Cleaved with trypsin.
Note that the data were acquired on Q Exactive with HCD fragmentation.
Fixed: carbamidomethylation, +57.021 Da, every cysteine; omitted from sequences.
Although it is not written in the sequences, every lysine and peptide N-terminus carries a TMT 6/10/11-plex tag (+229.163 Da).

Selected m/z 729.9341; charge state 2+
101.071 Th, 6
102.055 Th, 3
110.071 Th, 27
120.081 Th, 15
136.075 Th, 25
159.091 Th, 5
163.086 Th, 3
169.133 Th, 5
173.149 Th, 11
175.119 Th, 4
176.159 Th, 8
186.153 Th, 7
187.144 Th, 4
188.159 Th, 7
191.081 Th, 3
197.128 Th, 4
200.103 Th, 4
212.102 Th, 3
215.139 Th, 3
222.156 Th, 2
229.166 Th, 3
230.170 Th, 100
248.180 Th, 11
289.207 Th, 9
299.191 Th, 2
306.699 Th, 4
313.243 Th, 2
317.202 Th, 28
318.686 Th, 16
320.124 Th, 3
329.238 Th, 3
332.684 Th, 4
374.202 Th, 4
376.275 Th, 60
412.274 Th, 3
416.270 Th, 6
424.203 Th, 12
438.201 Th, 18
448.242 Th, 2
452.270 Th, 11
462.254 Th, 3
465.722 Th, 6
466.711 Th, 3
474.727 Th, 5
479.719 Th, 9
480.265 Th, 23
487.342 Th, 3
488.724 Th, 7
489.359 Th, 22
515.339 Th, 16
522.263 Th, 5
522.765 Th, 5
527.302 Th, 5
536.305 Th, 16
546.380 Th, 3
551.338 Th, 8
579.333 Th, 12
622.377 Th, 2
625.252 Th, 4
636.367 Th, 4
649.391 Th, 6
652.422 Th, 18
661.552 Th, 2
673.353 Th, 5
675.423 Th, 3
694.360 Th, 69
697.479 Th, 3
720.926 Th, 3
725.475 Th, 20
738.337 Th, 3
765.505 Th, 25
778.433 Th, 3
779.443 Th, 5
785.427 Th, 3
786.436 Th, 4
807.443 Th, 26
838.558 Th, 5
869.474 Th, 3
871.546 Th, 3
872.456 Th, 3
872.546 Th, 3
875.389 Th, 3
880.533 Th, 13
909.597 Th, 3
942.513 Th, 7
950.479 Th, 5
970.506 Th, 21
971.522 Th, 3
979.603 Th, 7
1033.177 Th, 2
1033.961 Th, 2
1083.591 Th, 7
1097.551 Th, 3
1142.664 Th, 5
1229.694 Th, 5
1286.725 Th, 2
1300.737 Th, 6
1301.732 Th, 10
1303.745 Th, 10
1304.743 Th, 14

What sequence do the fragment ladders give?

At charge 2+, a precursor m/z of 729.9341 gives a neutral mass of 1457.854 Da.

Starting from water plus a proton (19.018), the y series reads from the C-terminus:
y1 376.275: +357.257 = K(+229.16)
y2 489.359: +113.084 = L/I
y3 652.422: +163.063 = Y
y4 765.505: +113.083 = L/I
y5 880.533: +115.028 = D
y6 979.603: +99.070 = V
y7 1142.664: +163.061 = Y
Last y -> MH+ (whole peptide): 316.20 = S with the terminal +229.16

The b series is read from the N-terminus and starts from a proton (1.007):
b1 317.202: +316.195 = S with the terminal +229.16
b2 480.265: +163.063 = Y
b3 579.333: +99.068 = V
b4 694.360: +115.027 = D
b5 807.443: +113.083 = L/I
b6 970.506: +163.063 = Y
b7 1083.591: +113.085 = L/I
From the end of the b ladder to the whole peptide (MH+, less water): 357.26 = K(+229.16)

Answer: the peptide is SYVDLYLK, with calculated mass 1457.854 Da. Telling L from I takes more than these masses.

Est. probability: 99%
Assignments:
136.075 imm. Y
230.170 tag ion
289.207 a1
317.202 b1
376.275 y1
452.270 a2
462.254 b2-H2O
480.265 b2
489.359 y2
551.338 a3
579.333 b3
652.422 y3
694.360 b4
720.926 precursor-H2O++
765.505 y4
807.443 b5
880.533 y5
942.513 a6
970.506 b6
979.603 y6
1083.591 b7
1142.664 y7